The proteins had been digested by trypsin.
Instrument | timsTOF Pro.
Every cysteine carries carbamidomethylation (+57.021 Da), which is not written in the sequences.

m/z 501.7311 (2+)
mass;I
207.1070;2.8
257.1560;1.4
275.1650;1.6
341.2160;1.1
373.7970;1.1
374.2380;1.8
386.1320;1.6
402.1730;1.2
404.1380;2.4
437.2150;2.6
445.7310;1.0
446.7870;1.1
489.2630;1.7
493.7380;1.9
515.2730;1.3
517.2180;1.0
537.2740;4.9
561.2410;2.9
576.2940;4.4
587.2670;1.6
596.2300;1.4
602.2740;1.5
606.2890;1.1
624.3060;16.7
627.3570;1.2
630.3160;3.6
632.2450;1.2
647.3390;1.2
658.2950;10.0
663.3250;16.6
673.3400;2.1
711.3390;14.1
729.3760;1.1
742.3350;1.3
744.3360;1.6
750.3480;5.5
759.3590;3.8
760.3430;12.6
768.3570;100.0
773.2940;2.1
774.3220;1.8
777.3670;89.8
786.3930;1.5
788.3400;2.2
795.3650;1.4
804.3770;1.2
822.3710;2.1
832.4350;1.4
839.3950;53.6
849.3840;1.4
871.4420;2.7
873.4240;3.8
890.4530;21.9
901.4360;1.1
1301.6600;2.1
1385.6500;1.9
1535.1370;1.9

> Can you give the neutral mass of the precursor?
First m/z − 1.00728, then × 2: 1001.448 Da.

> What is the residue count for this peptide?
Its length is 9 residues.

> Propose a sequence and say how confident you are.
YAGSSTNFR (confidence 0.99)

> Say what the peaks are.
| m/z | ion |
|---|---|
| 537.2740 | y4 |
| 624.3060 | y5 |
| 711.3390 | y6 |
| 768.3570 | y7 |
| 839.3950 | y8 |
| 750.3480 | y7-H2O |
| 822.3710 | y8-NH3 |
Further peaks fit a co-eluting peptide: IINSSDVQK/2 at m/z 502.27, with b3 341.2160, y3 374.2380, y4 489.2630, y5 576.2940, y6 663.3250, b7 729.3760, y7 777.3670, y8 890.4530